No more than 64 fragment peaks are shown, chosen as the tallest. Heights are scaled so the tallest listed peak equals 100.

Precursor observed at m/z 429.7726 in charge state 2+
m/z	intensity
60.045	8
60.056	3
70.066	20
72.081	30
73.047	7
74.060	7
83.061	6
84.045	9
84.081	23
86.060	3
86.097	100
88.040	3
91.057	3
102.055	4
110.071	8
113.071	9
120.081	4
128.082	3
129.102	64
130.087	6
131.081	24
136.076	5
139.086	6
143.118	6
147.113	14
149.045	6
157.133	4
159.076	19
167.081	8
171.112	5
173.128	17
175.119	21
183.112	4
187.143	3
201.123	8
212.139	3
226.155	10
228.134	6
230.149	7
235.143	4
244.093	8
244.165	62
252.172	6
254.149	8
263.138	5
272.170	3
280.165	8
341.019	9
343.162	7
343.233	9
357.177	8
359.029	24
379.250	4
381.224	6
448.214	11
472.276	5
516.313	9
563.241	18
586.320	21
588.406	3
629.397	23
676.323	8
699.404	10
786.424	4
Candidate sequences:
1) TKIEVIR 98%
PTMs: none
Monoisotopic mass: 857.5335 Da
Matched intensity: 33%
Backbone bonds with an ion: 5 of 6
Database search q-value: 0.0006
Order not shown by the fragments: V5-I6
Marked peaks: immonium L/I (86.10) | immonium V (72.08) | y5 (629.40) | immonium K-NH3 (84.08) | y1 (175.12) | y4 (516.31) | b3 (343.23) | immonium E-H2O (84.05) | b2 (230.15) | a1 (74.06) | b4 (472.28) | immonium E (102.06) | y6(2+) (379.25) | b2-H2O (212.14)

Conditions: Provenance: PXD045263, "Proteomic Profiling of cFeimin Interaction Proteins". The sample originates from Homo sapiens. Enzymatic digestion was performed using trypsin. MS instrument: Orbitrap Fusion | fragmentation: HCD.